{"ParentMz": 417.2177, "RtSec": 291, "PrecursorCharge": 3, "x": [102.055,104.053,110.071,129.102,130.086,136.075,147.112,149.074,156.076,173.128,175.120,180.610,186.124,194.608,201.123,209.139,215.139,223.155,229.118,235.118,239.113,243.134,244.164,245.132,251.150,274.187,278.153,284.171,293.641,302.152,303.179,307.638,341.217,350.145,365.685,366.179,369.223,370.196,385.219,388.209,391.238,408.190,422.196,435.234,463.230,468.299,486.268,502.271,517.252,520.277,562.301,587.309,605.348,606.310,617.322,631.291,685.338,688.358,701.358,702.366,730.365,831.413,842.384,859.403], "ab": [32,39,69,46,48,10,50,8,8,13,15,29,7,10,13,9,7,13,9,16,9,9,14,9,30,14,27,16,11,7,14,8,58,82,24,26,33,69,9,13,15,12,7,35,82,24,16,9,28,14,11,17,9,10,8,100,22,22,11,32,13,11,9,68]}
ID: HLHENVELMK
Confidence: secure, 99%
Other possibilities: none
Modifications: none
Chemical formula: C54H88N16O16S
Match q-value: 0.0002
Measured neutral mass: 1248.631 Da
Order not shown by the fragments: H1-L2
Ion assignments:
mz,ion
102.06,imm E
104.05,imm M
110.07,imm H
129.10,y1-H2O
130.09,y1-NH3
147.11,y1
194.61,b3 2+
201.12,int. VE-CO
215.14,int. EL-CO
223.16,a2
229.12,int. VE
243.13,int. EL
245.13,int. LM
251.15,b2
278.15,y2
307.64,b5-NH3 2+
365.69,b6 2+
370.20,b3-H2O
388.21,b3
391.24,y3
502.27,y4-H2O
517.25,b4
520.28,y4
631.29,b5
702.37,a6
730.37,b6
831.41,a7
842.38,b7-NH3
859.40,b7

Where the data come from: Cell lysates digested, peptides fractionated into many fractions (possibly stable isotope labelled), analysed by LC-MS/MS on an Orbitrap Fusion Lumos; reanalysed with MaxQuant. The sample: material: cells. Peptides were generated by digestion with trypsin. Spectrometer: Orbitrap Fusion Lumos.